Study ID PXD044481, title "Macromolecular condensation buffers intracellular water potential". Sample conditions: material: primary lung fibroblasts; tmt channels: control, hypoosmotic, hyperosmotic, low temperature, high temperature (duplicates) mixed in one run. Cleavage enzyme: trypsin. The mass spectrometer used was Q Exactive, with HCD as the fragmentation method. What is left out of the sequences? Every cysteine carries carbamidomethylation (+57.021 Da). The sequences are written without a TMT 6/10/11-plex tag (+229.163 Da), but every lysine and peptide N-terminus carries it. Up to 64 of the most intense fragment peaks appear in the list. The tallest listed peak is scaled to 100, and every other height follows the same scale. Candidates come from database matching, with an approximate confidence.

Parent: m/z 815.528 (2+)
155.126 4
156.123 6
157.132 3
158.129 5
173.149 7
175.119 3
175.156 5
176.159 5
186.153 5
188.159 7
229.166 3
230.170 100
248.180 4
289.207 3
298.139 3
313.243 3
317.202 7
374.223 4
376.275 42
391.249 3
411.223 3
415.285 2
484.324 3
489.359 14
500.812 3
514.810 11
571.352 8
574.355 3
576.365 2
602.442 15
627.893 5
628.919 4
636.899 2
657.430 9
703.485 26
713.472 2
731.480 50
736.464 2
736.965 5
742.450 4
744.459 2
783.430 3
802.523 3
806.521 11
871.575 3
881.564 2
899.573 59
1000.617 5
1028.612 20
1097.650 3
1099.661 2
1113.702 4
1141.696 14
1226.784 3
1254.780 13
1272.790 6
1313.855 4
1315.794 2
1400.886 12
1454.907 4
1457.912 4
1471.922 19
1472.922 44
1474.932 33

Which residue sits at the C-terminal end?
Lysine, i.e. K.

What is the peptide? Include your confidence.
1) SGKPAELLK [0.99]

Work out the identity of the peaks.
376.275 = y1; 489.359 = y2; 602.442 = y3; 802.523 = y5; 628.919 = y7²⁺; 1313.855 = y8; 657.430 = y8²⁺; 317.202 = b1; 374.223 = b2; 731.480 = b3; 899.573 = b5; 1028.612 = b6; 514.810 = b6²⁺; 1141.696 = b7; 571.352 = b7²⁺; 1254.780 = b8; 627.893 = b8²⁺; 713.472 = b3-H2O; 881.564 = b5-H2O; 289.207 = a1; 703.485 = a3; 871.575 = a5; 1000.617 = a6; 1113.702 = a7; 1226.784 = a8; 806.521 = parent-H2O²⁺; 298.139 = int PAE; 411.223 = int PAEL; 415.285 = int GK; 230.170 = whole tag

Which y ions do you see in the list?
y1, y2, y3, y5, y7 and y8.

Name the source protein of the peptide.
Transketolase (Tkt, P40142), residues 595 to 603.

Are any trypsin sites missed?
No site was missed.

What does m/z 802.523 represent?
It is y5 at m/z 802.523: the last 5 residues (AELLK), charge 1+.